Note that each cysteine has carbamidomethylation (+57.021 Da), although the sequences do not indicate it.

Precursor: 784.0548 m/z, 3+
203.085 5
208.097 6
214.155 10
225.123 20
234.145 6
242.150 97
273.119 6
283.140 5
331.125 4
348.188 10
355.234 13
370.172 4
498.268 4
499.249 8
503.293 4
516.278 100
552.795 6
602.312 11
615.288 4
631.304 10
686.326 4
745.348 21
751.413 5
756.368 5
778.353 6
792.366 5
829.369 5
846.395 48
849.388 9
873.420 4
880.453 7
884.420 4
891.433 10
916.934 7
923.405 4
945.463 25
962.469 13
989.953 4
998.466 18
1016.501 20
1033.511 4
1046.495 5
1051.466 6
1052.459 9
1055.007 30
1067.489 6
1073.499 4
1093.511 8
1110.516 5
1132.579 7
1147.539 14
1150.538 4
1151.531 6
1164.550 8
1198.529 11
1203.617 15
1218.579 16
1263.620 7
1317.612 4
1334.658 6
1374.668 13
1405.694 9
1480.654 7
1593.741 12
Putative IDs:
- IQIYSFSHGVAMAVTNDPANSK (0.99)
Mods: none
Monoisotopic mass: 2349.1423 Da
Mass error: +0.1 ppm
Intensity explained: 78%
Cleavages seen: 17 of 21
Protein: Type VI secretion system tube protein Hcp (H16_B2432, Q0JYG0)
Measured neutral mass: 2349.143 Da
Ions assigned: 234.145 y2, 348.188 y3, 516.278 y5, 631.304 y6, 745.348 y7, 846.395 y8, 945.463 y9, 1016.501 y10, 1147.539 y11, 1218.579 y12, 1374.668 y14, 756.368 y15++, 873.420 y17++, 916.934 y18++, 998.466 y19++, 1055.007 y20++, 242.150 b2, 355.234 b3, 1033.511 b9, 1132.579 b10, 1203.617 b11, 602.312 b11++, 1334.658 b12, 1405.694 b13, 498.268 y5-H2O, 499.249 y5-NH3, 829.369 y8-NH3, 989.953 y19-NH3++, 1046.495 y20-NH3++, 1110.516 y21-NH3++, 225.123 b2-NH3, 1093.511 b21-H2O++, 214.155 a2, 203.085 AM internal, 273.119 ANS internal, 283.140 PAN internal, 331.125 TND internal, 370.172 PANS internal

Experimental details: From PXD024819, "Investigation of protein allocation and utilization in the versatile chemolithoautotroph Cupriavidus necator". Sample species: Cupriavidus necator H16. Experimental condition: strain: H16 (DSM 428); genome: GCA_000009285.2; material: whole cells; setting: chemostat steady state; medium: minimal medium, ammonium limitation (fructose carbon source); dilution rate: 0.20 per hour. Digestion was done with trypsin. Instrument and fragmentation method: Q Exactive HF, HCD.